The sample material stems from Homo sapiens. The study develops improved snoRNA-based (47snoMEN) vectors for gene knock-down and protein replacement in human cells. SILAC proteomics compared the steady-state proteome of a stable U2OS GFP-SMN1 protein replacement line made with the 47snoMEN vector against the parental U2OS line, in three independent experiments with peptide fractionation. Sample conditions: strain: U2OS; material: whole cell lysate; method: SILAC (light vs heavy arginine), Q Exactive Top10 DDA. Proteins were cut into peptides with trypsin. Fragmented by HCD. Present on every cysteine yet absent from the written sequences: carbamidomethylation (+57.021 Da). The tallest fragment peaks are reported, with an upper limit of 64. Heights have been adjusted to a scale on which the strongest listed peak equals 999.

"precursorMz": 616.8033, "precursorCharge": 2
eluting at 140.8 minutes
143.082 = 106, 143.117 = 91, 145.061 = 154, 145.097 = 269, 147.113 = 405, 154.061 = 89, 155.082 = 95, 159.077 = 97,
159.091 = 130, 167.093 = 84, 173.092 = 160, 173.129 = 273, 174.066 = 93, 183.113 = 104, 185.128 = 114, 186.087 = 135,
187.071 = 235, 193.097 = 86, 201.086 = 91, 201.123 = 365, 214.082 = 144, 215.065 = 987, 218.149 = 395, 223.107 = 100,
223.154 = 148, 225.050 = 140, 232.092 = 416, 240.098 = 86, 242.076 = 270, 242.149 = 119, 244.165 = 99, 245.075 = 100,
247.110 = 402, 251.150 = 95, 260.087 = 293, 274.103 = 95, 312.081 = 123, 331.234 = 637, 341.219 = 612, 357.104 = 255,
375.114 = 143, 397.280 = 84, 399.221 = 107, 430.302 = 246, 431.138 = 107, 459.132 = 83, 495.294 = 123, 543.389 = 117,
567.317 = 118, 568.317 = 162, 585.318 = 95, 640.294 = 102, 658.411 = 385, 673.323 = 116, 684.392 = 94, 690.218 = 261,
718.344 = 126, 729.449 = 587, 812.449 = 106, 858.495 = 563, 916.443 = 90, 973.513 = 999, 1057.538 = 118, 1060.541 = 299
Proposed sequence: (carb)-DTDEADLVLAK
Confidence: almost certain, 99%
Close rivals: none close
Modifications: carbamylation on the N-terminus
Monoisotopic mass: 1231.5932 Da
Mass error: -0.9 ppm
Bond coverage: 9 of 10
Species: Homo sapiens
Precursor neutral mass: 1231.592 Da
Assigned peaks: 147.113 -> y1, 218.149 -> y2, 331.234 -> y3, 430.302 -> y4, 543.389 -> y5, 658.411 -> y6, 729.449 -> y7, 858.495 -> y8, 973.513 -> y9, 260.087 -> b2, 375.114 -> b3, 690.218 -> b6, 201.123 -> y2-NH3, 1057.538 -> y10-NH3, 242.076 -> b2-H2O, 357.104 -> b3-H2O, 232.092 -> a2, 159.077 -> int. AD-CO, 173.092 -> int. EA-CO, 185.128 -> int. LA, 187.071 -> int. AD, 201.086 -> int. EA, 245.075 -> int. DE, 397.280 -> int. LVLA, 399.221 -> int. ADLV, 431.138 -> int. DEAD